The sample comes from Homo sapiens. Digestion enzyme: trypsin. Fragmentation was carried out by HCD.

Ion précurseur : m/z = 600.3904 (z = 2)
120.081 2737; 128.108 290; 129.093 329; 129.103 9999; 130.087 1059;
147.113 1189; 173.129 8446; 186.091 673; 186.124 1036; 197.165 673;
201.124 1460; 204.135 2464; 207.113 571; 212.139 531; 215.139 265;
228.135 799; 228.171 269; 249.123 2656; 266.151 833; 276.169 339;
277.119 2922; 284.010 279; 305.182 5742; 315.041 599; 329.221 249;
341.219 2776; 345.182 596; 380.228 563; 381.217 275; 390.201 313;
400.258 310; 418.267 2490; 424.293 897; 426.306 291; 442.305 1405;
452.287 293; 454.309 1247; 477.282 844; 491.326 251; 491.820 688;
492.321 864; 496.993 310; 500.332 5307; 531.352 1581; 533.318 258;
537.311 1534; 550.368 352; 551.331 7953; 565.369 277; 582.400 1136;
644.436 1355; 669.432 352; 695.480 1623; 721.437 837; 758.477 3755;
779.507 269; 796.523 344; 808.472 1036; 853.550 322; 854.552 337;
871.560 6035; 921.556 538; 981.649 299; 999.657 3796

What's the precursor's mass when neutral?
1198.766 Da, obtained as 2 × (m/z − 1.00728).

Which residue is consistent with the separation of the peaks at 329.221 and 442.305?
For a gap of 113.084, the match is leucine or isoleucine (L/I), with residue mass 113.084.

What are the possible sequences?
1) TVKLNLLITGK 99%

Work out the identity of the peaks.
129.103 is y1-H2O, 173.129 is a2, 871.560 is y8, 305.182 is y3, 500.332 is y9++, 999.657 is y9, 758.477 is y7, 341.219 is int(LNL), 418.267 is y4, 204.135 is y2, 531.352 is y5, 201.124 is b2, 442.305 is b4, 644.436 is y6, 147.113 is y1, 130.087 is y1-NH3, 186.124 is y2-H2O, 424.293 is b4-H2O, 228.135 is int(LN), 491.820 is y9-NH3++, 669.432 is b6, 854.552 is y8-H2O M+1, 853.550 is y8-H2O, 400.258 is y4-H2O, 981.649 is y9-H2O, 228.171 is int(VK), 215.139 is int(IT), 491.326 is y9-H2O++, 329.221 is b3